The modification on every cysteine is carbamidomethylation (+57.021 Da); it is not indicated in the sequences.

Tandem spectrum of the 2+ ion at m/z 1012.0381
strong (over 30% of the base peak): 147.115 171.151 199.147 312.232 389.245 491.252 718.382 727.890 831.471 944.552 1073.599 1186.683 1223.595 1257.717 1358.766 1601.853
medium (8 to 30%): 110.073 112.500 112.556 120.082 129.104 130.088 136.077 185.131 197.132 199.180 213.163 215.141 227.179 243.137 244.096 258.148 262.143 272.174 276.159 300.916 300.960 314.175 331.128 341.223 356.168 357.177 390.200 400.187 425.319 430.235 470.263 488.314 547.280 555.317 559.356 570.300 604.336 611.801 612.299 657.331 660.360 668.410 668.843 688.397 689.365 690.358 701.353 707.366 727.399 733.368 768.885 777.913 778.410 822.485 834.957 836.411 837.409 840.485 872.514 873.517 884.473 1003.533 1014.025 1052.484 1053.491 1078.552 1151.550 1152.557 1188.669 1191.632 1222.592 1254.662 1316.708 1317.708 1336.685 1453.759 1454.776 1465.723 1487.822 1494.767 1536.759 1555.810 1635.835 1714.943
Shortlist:
- [-17.0265]-QMLLTHETDVAIEAVLEK [very high, 99%]
Modifications: cyclisation to pyroglutamate on the N-terminus; Chemical formula: C89H147N21O30S; Precursor mass error: +13.5 ppm; Backbone bonds with an ion: 14 of 17; Source protein: isochorismate synthase (RAK27_10685, A0AAW9JWX6); Protein positions: 222-239; Organism: Carnobacterium maltaromaticum
Peak annotations:
389.245 y3
718.382 y13-H2O^2
147.115 y1
276.159 y2
1003.533 parent-NH3^2
129.104 y1-H2O
258.148 y2-H2O
1222.592 b11
612.299 b11^2 13C
559.356 y5
727.399 y13^2
356.168 b3
110.073 Imm-H
488.314 y4
1151.550 b10
611.801 b11^2
570.300 b5
688.397 y6
1316.708 y12
314.175 internal AIE
130.088 y1-NH3
1453.759 y13
836.411 b7
707.366 b6
1052.484 b9
872.514 y8
777.913 y14^2

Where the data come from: Protein cleavage by trypsin. The mass spectrometer used was Q Exactive HF-X, with HCD as the fragmentation method.